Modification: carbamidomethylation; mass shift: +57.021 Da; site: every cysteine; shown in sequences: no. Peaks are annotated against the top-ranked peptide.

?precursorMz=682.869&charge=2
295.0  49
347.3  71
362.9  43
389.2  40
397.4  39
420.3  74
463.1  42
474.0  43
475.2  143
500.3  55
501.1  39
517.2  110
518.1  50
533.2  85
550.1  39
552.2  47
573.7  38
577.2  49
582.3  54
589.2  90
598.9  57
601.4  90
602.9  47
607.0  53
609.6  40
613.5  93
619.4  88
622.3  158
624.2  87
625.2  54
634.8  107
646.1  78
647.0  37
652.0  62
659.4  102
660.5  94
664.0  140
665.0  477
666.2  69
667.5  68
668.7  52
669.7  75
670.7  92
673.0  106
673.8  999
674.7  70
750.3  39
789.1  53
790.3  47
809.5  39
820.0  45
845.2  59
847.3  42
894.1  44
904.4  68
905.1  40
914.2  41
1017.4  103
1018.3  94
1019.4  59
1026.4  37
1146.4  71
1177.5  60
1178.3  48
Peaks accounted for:
347.3	y3 +TVK
1017.4	y9
1146.4	y10 +E
463.1	b4
673.8	p-18^2
Proposed peptide: AFEDLESLLTVK - firm, 99%
Mods: none
Molecular formula: C62H101N13O21
Explained intensity: 23%
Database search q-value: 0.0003
Species: Ceratopteris richardii
Observed mass: 1363.723 Da
Order not fixed by the main ion series: A1-F2, L5-L9, T10-K12

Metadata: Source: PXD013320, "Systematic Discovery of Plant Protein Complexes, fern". Taxon: Ceratopteris richardii. Sample details: run type: fraction series; material: frond extract; extract: native extract, size exclusion chromatography. The protease used was trypsin. Instrument for these spectra: Orbitrap Fusion. Fragment m/z values are accurate only to about 0.5.